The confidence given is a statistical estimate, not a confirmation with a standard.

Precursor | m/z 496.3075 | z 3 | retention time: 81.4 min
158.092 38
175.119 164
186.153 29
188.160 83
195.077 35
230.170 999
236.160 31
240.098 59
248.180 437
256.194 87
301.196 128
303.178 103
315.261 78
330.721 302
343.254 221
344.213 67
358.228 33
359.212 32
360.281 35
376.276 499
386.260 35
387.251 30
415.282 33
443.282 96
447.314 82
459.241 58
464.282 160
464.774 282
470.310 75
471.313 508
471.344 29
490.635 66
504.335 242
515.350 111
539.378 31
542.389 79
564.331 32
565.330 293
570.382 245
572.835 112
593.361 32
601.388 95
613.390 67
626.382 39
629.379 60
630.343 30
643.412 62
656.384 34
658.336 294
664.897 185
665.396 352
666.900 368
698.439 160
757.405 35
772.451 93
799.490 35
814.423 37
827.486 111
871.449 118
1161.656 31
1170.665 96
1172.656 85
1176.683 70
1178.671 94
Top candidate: [TMT6plex]-LQVQEQRK[TMT6plex]
Assignment confidence: 0.99
Elemental formula: C59[13C]8H117N17[15N]2O18
Bond coverage: 6 of 7
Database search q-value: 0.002
Measured neutral mass: 1485.901 Da
Order not fixed by the main ion series: Q6-R7
Explained peaks: 230.170: whole tag, 315.261: a1, 330.721: y3²⁺, 343.254: b1, 376.276: y1, 471.313: b2, 490.635: parent-NH3³⁺, 515.350: y2-NH3, 542.389: a3, 570.382: b3, 572.835: y7²⁺, 643.412: y3-NH3, 698.439: b4, 772.451: y4-NH3, 799.490: a5, 827.486: b5

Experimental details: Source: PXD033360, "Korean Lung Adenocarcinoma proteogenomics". Sample species: Homo sapiens. Sample details: material: lung tissue; clinical group: never-smoker lung adenocarcinoma without EGFR or ALK alteration; extract: tryptic peptides, high-pH reversed-phase fraction, global proteome; fraction: 6. The enzyme used for digestion was trypsin. Peptides were fragmented with HCD and the spectra were recorded on Q Exactive.